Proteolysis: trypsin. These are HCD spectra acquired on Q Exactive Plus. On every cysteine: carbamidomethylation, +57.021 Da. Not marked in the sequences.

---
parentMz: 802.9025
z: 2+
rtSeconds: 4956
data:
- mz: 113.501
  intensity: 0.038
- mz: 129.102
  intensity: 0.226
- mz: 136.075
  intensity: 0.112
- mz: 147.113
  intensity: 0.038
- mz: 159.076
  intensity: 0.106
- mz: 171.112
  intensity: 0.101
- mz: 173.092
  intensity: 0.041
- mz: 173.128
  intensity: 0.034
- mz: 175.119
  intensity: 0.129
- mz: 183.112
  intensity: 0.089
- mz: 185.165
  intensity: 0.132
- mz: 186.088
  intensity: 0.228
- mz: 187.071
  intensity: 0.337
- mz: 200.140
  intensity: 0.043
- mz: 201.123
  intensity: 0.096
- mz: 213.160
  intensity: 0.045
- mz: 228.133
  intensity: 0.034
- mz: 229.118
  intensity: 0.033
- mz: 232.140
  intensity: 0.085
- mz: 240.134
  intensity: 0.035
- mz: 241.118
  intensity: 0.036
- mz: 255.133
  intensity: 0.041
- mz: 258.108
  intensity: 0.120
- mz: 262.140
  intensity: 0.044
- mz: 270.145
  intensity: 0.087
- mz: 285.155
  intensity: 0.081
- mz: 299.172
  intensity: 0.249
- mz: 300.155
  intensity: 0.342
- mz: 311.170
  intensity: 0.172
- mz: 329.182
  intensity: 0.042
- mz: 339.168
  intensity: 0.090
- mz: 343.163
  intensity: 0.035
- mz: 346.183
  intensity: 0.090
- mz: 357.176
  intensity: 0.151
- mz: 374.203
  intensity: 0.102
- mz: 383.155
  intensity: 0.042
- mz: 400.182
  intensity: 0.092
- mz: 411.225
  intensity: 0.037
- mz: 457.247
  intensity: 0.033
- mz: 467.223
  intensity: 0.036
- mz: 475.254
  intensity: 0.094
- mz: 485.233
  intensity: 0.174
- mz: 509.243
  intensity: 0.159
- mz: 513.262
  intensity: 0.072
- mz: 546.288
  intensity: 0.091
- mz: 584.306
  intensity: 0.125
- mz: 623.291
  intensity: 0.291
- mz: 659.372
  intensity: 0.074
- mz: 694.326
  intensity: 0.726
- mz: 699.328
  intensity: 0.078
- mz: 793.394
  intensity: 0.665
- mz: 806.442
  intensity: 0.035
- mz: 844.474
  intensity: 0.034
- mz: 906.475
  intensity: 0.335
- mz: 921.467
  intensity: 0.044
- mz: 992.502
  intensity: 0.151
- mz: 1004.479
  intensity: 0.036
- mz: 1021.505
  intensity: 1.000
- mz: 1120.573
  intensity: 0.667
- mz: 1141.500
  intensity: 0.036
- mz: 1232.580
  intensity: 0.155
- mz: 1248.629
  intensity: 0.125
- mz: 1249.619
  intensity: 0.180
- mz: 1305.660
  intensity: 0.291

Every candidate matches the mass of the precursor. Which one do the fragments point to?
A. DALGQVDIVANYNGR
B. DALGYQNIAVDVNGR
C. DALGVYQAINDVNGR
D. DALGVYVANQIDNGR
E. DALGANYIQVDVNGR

The answer is A.

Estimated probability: 99%
Interpreted peaks:
| m/z | ion |
|---|---|
| 1021.505 | y9+ |
| 694.326 | y6+ |
| 1120.573 | y10+ |
| 793.394 | y7+ |
| 300.155 | b3+ |
| 187.071 | b2+ |
| 906.475 | y8+ |
| 1305.660 | y12+ |
| 623.291 | y5+ |
| 299.172 | int. LGQ |
| 186.088 | int. GQ |
| 485.233 | b5+ |
| 509.243 | y4+ |
| 357.176 | b4+ |
| 185.165 | int. IV-CO |
| 175.119 | y1+ |
| 1248.629 | y11+ |
| 584.306 | b6+ |
| 136.075 | imm Y |
| 159.076 | a2+ |
| 171.112 | int. LG |
| 201.123 | int. DI-CO |
| 400.182 | int. GQVD |
| 339.168 | b4-H2O+ |
| 346.183 | y3+ |
| 232.140 | y2+ |
| 285.155 | int. GQV |
| 699.328 | b7+ |
| 213.160 | int. IV |
| 200.140 | int. QV-CO |
| 329.182 | a4+ |
| 467.223 | b5-H2O+ |
| 1004.479 | y9-NH3+ |
| 343.163 | int. QVD |
| 228.133 | int. QV |
| 229.118 | int. DI |